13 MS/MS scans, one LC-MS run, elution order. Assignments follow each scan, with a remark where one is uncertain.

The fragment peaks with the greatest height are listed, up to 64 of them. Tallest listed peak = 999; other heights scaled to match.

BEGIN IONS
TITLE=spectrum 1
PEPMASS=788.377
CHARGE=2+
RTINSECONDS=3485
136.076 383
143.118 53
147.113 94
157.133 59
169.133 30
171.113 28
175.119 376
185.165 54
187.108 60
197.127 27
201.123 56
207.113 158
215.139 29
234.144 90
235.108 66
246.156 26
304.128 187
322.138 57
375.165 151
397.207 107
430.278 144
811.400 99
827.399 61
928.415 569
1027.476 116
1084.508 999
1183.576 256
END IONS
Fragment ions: 175.119 = y1 | 246.156 = y2 | 430.278 = y4 | 928.415 = y8 | 1027.476 = y9 | 1084.508 = y10 | 1183.576 = y11 | 235.108 = b2 | 322.138 = b3 | 304.128 = b3-H2O | 375.165 = b4-H2O | 207.113 = a2 | 143.118 = internal AV-CO | 171.113 = internal AV | 136.076 = imm Y
Suggested sequence: AYSAVGVGM[+31.9898]YDALAR
Confidence in the match: 0.85

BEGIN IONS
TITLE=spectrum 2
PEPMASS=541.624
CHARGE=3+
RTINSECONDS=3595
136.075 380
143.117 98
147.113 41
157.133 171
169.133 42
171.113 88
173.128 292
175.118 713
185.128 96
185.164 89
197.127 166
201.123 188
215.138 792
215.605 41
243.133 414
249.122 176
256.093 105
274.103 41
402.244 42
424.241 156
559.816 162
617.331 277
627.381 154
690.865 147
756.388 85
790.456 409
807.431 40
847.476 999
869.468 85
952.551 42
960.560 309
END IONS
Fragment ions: 175.118 = y1 | 402.244 = y4 | 790.456 = y7 | 847.476 = y8 | 424.241 = y8 2+ | 960.560 = y9 | 559.816 = y11 2+ | 617.331 = y12 2+ | 690.865 = y13 2+ | 243.133 = b2 | 215.138 = a2 | 143.117 = internal LG-CO | 157.133 = internal AL-CO | 171.113 = internal LG | 185.128 = internal AL | 256.093 = internal N[+0.9840]SA-H2O | 274.103 = internal N[+0.9840]SA | 136.075 = imm Y
Suggested sequence: IEFN[+0.9840]SALGPYKGGLR
Confidence in the match: 0.90

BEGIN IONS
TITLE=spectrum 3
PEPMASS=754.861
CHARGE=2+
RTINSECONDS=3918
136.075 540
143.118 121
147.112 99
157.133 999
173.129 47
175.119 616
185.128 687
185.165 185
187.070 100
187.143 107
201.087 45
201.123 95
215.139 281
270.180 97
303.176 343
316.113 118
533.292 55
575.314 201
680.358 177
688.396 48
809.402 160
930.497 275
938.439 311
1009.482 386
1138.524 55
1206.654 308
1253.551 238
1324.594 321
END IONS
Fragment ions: 147.112 = y1 | 533.292 = y5 | 680.358 = y6 | 809.402 = y7 | 938.439 = y8 | 1009.482 = y9 | 1138.524 = y10 | 1253.551 = y11 | 1324.594 = y12 | 185.128 = b2 | 201.123 = y2-NH3 | 157.133 = a2 | 187.070 = internal AD | 201.087 = internal Q[+0.9840]A | 316.113 = internal ADQ[+0.9840]
Suggested sequence: ALADQ[+0.9840]AEEFSN[+0.9840]LAK
Confidence in the match: 0.99

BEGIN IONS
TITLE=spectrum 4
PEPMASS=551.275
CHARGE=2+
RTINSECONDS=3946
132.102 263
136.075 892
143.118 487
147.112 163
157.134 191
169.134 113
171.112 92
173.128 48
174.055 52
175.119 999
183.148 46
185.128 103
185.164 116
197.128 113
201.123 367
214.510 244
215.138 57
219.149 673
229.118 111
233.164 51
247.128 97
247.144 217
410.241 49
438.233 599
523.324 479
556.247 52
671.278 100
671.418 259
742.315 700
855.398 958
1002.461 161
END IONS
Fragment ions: 175.119 = y1 | 556.247 = y3 | 671.278 = y4 | 742.315 = y5 | 855.398 = y6 | 1002.461 = y7 | 247.144 = b2 | 219.149 = a2 | 157.134 = internal LA-CO | 185.128 = internal LA | 136.075 = imm Y
Suggested sequence: VFLADW[+31.9898]YR
Confidence in the match: 0.90

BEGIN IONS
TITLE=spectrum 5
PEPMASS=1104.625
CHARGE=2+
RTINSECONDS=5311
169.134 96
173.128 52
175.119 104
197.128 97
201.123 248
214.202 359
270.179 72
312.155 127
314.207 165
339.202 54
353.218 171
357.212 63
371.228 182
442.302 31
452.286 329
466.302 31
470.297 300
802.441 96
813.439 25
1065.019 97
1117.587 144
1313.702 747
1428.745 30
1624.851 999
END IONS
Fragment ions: 175.119 = y1 | 802.441 = y7 | 1117.587 = y10 | 1313.702 = y12 | 1428.745 = y13 | 1624.851 = y15 | 201.123 = b2 | 314.207 = b3 | 470.297 = b5 | 452.286 = b5-H2O | 173.128 = a2 | 442.302 = a5 | 169.134 = internal PV-CO | 197.128 = internal PV | 270.179 = internal LVG | 312.155 = internal PVD
Suggested sequence: TVLVGIPVDPVSIDVTEVQAR picked at isotope +1
Confidence in the match: 0.85

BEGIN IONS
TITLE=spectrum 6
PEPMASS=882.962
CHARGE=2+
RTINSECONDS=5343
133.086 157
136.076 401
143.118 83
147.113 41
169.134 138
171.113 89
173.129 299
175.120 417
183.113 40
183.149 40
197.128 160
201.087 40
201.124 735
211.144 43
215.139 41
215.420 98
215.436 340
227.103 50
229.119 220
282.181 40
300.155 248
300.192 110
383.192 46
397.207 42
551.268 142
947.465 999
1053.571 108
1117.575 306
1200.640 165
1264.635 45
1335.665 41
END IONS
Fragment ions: 147.113 = y1 | 551.268 = y4 | 947.465 = y8 | 1117.575 = y10 | 1264.635 = y11 | 1335.665 = y12 | 201.124 = b2 | 300.192 = b3 | 1053.571 = y10-CH4SO | 1200.640 = y11-CH4SO | 183.113 = b2-H2O | 282.181 = b3-H2O | 173.129 = a2 | 143.118 = internal GL-CO | 169.134 = internal PV-CO | 171.113 = internal GL | 183.149 = internal LP-CO | 197.128 = internal PV | 201.087 = internal EA | 211.144 = internal LP | 229.119 = internal VE | 300.155 = internal VEA | 397.207 = internal PVAE
Suggested sequence: SLVEAFGLPVAEAM[+15.9949]WK picked at isotope +1
Confidence in the match: 0.98

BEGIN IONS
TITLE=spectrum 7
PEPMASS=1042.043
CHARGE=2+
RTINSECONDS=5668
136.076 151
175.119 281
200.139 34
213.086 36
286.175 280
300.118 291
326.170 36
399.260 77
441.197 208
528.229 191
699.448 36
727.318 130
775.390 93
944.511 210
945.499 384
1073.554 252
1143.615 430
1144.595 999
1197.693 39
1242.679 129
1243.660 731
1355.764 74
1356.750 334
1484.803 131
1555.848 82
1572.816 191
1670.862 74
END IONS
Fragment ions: 175.119 = y1 | 775.390 = y7 | 945.499 = y9 | 1073.554 = y10 | 1144.595 = y11 | 1243.660 = y12 | 1356.750 = y13 | 1484.803 = y14 | 1555.848 = y15 | 1670.862 = y16 | 300.118 = b3 | 528.229 = b5 | 727.318 = b7 | 213.086 = internal PD | 326.170 = internal PDL | 441.197 = internal PDLD
Suggested sequence: SPDLDAQLVAQGIAEQ[+0.9840]LASR
Confidence in the match: 0.90

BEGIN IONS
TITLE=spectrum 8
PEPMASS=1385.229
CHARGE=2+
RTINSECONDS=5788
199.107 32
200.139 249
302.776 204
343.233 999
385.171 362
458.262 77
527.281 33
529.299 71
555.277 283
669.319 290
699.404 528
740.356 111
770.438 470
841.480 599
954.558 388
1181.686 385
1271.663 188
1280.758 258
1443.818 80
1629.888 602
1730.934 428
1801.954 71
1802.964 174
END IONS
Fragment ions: 343.233 = y3 | 458.262 = y4 | 529.299 = y5 | 699.404 = y7 | 770.438 = y8 | 841.480 = y9 | 954.558 = y10 | 1181.686 = y12 | 1280.758 = y13 | 1443.818 = y14 | 1629.888 = y16 | 1730.934 = y17 | 1801.954 = y18 | 669.319 = b7 | 200.139 = a2 | 199.107 = internal PT | 385.171 = internal PTGE | 555.277 = internal PTGEGL | 1802.964 = y18 iso1
Suggested sequence: NLPTGEGLNAATGEYVNLLAAGIADPVK picked at isotope +1
Confidence in the match: 0.80
Other contenders: NLPTGEGLN[+0.9840]AATGEYVNLLAAGIADPVK (prob. 0.15)

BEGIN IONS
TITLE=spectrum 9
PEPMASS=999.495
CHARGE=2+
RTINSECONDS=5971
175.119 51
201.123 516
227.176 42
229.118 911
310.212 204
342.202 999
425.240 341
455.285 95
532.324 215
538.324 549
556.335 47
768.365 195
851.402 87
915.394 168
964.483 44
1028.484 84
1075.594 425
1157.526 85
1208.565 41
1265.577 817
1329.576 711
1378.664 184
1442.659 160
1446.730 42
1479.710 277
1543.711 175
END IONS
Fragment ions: 175.119 = y1 | 915.394 = y8 | 1028.484 = y9 | 1157.526 = y10 | 1329.576 = y12 | 1442.659 = y13 | 1543.711 = y14 | 229.118 = b2 | 342.202 = b3 | 455.285 = b4 | 556.335 = b5 | 538.324 = b5-H2O | 201.123 = a2 | 227.176 = internal IL
Suggested sequence: DILLTIGDEIM[+31.9898]ASANSFR
Confidence in the match: 0.85

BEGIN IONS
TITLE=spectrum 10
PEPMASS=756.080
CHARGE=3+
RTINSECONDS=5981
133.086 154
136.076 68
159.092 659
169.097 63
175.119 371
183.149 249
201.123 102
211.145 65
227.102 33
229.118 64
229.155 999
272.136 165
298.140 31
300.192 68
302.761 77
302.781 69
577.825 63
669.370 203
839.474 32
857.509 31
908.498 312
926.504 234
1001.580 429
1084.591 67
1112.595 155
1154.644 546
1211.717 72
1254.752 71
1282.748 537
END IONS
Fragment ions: 857.509 = y9 | 1154.644 = y12 | 577.825 = y12 2+ | 272.136 = b2 | 669.370 = b6 | 839.474 = b8 | 926.504 = b9 | 1112.595 = b10 | 300.192 = y3-NH3 | 908.498 = b9-H2O | 1084.591 = a10 | 201.123 = internal ID-CO | 227.102 = internal PE | 229.118 = internal ID | 298.140 = internal PEA | 159.092 = imm W
Suggested sequence: RN[+0.9840]GVLQVASWPEAIDAAVAGLK
Confidence in the match: 0.85

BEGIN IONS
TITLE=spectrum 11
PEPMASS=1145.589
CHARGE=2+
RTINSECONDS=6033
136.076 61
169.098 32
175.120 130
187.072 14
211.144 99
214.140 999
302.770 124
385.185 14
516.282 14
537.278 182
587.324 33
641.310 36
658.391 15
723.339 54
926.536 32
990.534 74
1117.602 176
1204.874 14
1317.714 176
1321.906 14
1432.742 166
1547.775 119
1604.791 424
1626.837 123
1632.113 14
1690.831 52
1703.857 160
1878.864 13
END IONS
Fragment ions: 175.120 = y1 | 537.278 = y5 | 723.339 = y7 | 1117.602 = y11 | 1317.714 = y13 | 1432.742 = y14 | 1547.775 = y15 | 1604.791 = y16 | 1703.857 = y17 | 169.098 = b2 | 587.324 = b6 | 187.072 = internal AD | 211.144 = internal PI | 516.282 = internal PGFTL
Suggested sequence: APGFTLVGN[+0.9840]DLSPIALADFAGSR
Confidence in the match: 0.90

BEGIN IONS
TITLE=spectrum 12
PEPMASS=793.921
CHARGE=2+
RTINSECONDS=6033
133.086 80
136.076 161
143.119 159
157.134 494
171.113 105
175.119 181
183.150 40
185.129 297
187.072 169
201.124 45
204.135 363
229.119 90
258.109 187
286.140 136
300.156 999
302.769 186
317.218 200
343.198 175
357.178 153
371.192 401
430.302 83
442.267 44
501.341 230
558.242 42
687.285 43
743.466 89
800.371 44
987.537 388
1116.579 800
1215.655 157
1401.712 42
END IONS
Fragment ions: 204.135 = y2 | 317.218 = y3 | 430.302 = y4 | 501.341 = y5 | 743.466 = y7 | 987.537 = y9 | 1116.579 = y10 | 1215.655 = y11 | 1401.712 = y13 | 185.129 = b2 | 300.156 = b3 | 371.192 = b4 | 157.134 = a2 | 343.198 = a4 | 143.119 = internal AV-CO | 171.113 = internal AV | 187.072 = internal AD | 201.124 = internal VE-CO | 229.119 = internal VE | 258.109 = internal ADA | 286.140 = internal DAV | 357.178 = internal ADAV
Suggested sequence: LADAVEDEIEAILGK picked at isotope +1
Confidence in the match: 0.50
Other contenders: LADAVEDEIEALLGK picked at isotope +1 (prob. 0.50)

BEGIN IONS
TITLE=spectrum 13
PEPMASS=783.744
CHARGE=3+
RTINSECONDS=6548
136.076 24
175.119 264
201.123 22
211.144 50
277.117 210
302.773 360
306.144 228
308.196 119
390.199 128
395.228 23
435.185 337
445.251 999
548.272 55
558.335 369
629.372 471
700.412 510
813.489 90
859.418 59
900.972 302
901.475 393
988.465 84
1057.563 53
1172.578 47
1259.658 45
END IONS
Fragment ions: 175.119 = y1 | 445.251 = y5 | 558.335 = y6 | 629.372 = y7 | 700.412 = y8 | 813.489 = y9 | 1057.563 = y11 | 1259.658 = y13 | 900.972 = y18 2+ | 306.144 = b3 | 435.185 = b4 | 548.272 = b5 | 201.123 = internal IS | 211.144 = internal LP | 277.117 = internal FE | 308.196 = internal LPP | 390.199 = internal FEL | 395.228 = internal PPIS | 901.475 = y18 2+ iso1
Suggested sequence: SAFELPPISFTTDELAALGAAAR picked at isotope +1
Confidence in the match: 0.99

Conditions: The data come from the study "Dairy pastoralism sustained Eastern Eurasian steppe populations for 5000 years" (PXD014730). Recorded for this sample: organism: Homo sapiens (ancient); material: dental calculus; extract: demineralized, SP3 protein extraction. The digesting enzyme was trypsin. The mass spectrometer was Q Exactive.